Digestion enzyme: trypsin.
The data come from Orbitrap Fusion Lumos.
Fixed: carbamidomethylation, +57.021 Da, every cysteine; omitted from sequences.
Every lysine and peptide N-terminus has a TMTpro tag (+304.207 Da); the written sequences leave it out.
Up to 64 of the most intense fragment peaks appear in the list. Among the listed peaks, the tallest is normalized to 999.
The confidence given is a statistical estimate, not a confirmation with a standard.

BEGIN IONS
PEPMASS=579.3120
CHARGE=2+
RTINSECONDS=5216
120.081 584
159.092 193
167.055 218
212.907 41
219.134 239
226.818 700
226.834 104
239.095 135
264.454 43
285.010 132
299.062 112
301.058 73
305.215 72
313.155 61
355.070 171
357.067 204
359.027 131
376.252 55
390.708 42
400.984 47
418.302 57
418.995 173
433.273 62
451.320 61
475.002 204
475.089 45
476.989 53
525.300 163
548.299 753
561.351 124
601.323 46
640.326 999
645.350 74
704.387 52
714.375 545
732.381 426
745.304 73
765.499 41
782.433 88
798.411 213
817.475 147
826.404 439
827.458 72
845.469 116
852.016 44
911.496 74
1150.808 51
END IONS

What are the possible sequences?
1) AGDPSLFF	98%

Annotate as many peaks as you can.
120.081 (immonium F), 305.215 (tag ion), 313.155 (y2), 376.252 (b1), 433.273 (b2), 548.299 (b3), 645.350 (b4), 704.387 (a5), 714.375 (b5-H2O), 732.381 (b5), 817.475 (a6), 827.458 (b6-H2O), 845.469 (b6)